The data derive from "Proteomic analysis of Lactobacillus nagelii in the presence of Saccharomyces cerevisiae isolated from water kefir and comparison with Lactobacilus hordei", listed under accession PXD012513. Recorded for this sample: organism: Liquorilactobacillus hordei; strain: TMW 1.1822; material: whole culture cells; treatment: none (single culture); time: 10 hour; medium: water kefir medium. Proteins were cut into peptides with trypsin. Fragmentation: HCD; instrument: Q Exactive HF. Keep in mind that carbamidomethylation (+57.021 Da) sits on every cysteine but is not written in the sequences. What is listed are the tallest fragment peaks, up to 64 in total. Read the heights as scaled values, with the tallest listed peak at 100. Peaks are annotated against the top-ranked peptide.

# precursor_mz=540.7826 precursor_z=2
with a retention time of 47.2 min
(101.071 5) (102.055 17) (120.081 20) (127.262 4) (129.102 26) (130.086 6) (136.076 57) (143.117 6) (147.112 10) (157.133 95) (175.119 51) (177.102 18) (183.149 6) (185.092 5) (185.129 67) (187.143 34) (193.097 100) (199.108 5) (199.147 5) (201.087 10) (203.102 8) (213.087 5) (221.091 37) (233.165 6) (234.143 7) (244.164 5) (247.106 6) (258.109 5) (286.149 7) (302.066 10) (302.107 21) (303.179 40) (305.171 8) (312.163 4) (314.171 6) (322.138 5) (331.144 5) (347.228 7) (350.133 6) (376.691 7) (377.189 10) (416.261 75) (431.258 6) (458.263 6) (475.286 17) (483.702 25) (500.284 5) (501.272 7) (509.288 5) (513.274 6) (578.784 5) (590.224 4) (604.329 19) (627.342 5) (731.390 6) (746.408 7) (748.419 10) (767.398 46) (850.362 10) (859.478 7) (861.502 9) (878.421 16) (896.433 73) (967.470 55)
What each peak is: 101.071 imm. Q, 102.055 imm. E, 129.102 y(1)-H2O+, 130.086 y(1)-NH3+, 136.076 imm. Y, 147.112 y(1)+, 157.133 a(2)+, 185.129 b(2)+, 201.087 internal-AE, 234.143 y(2)+, 258.109 internal-EQ, 314.171 b(3)+, 347.228 y(3)+, 458.263 y(4)-NH3+, 475.286 y(4)+, 604.329 y(5)+, 767.398 y(6)+, 878.421 y(7)-H2O+, 896.433 y(7)+, 967.470 y(8)+
Sequences that fit: {"LAEYEQLSK": "high"}
Mass error: +0.7 ppm
Explained intensity: 46%
Cleavages seen: 8 of 8
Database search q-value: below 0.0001
Taxon: Liquorilactobacillus hordei
Order taken from the database: none